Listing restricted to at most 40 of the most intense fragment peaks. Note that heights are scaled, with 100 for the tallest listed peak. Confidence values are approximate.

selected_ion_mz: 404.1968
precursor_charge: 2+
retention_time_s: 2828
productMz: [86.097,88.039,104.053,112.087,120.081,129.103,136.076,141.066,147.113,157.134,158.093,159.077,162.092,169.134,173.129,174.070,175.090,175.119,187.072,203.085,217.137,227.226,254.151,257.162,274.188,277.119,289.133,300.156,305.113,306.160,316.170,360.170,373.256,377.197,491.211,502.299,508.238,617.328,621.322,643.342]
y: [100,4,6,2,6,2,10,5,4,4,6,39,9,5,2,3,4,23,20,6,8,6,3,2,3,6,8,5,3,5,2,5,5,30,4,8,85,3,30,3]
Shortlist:
1) DAIMAMR (secure, 99%)
Modifications: none | Chemical formula: C32H58N10O10S2 | Mass error: +1.4 ppm | Share of listed intensity explained: 79% | Bonds covered: 5 of 6 | Protein match: Protein-glutamine gamma-glutamyltransferase 2 (tgm2b, Q1ECX3) | Protein positions: 566-572 | Precursor neutral mass: 806.379 Da
Peak labels: y1 at 175.119; y2 at 306.160; y3 at 377.197; y4 at 508.238; y5 at 621.322; b2 at 187.072; b3 at 300.156; y1-NH3 at 158.093; y2-NH3 at 289.133; y3-NH3 at 360.170; y4-NH3 at 491.211; a1 at 88.039; a2 at 159.077; int. MA-CO at 175.090; int. MA at 203.085; int. AIM at 316.170; imm L/I at 86.097; imm M at 104.053; imm R-NH3 at 112.087

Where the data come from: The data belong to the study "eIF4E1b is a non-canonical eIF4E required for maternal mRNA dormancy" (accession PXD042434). The sample under study is from Danio rerio. The peptides come from proteins digested with trypsin. Fragmentation mode: HCD.